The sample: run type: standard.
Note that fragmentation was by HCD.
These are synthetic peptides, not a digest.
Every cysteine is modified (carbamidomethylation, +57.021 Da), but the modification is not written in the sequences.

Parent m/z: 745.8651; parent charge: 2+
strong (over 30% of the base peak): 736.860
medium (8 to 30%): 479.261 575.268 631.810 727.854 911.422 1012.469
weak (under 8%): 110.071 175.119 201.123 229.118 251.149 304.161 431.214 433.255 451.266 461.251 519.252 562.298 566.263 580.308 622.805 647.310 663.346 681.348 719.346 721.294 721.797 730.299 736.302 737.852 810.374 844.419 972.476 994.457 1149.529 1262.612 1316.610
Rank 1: EVLHTTYQSQER
Certainty: very strong, 99%
PTMs: none; Theoretical neutral mass: 1489.7161 Da; Measured neutral mass: 1489.716 Da
Peak annotations:
736.860,prec-H2O²⁺
575.268,y(9)²⁺
1012.469,y(8)
631.810,y(10)²⁺
911.422,y(7)
479.261,b(4)
1149.529,y(9)
810.374,y(6)
580.308,b(5)
229.118,b(2)
566.263,y(9)-H2O²⁺
622.805,y(10)-H2O²⁺
647.310,y(5)
519.252,y(4)
110.071,immonium H
451.266,a(4)
175.119,y(1)
201.123,a(2)
461.251,b(4)-H2O
562.298,b(5)-H2O
663.346,b(6)-H2O
1262.612,y(10)
844.419,b(7)
972.476,b(8)
251.149,internal LH
304.161,y(2)
1316.610,b(11)
994.457,y(8)-H2O